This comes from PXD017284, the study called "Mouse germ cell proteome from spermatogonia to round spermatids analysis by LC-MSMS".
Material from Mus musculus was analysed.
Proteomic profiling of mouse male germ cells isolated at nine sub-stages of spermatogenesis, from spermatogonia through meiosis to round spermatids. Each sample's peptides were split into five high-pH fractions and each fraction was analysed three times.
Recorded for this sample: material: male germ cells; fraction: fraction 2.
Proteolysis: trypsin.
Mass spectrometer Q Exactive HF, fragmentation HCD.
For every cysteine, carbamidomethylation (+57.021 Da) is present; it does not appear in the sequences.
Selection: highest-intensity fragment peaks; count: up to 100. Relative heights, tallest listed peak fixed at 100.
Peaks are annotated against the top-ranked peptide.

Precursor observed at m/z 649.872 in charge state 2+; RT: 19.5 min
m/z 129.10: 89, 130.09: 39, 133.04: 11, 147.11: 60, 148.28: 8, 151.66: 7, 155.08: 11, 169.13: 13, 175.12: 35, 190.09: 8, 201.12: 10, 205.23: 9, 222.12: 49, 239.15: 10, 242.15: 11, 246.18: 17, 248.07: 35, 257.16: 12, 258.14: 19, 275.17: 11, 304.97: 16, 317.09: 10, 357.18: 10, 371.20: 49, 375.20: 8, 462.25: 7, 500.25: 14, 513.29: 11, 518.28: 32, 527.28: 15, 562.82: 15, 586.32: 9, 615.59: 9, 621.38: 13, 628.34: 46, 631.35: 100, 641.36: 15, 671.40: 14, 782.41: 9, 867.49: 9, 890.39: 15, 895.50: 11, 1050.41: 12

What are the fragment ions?
129.10 y1-H2O; 130.09 y1-NH3; 147.11 y1; 239.15 b2-NH3; 246.18 y2; 258.14 internal GTV; 371.20 b3; 500.25 b4; 513.29 y10-H2O(2+); 518.28 b10-H2O(2+); 527.28 b10(2+); 562.82 y11-H2O(2+); 628.34 b5; 641.36 parent-NH3(2+); 671.40 y7; 782.41 b7; 895.50 b8

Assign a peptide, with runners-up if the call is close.
RVDEKPGLGTVK
Confidence: firm, 99%

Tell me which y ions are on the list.
y1, y2 and y7.

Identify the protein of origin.
Isoform 2 of Protein PRRC2B (Prrc2b, Q7TPM1-2), residues 738 to 749 (not unique: other genes encoding it, 1).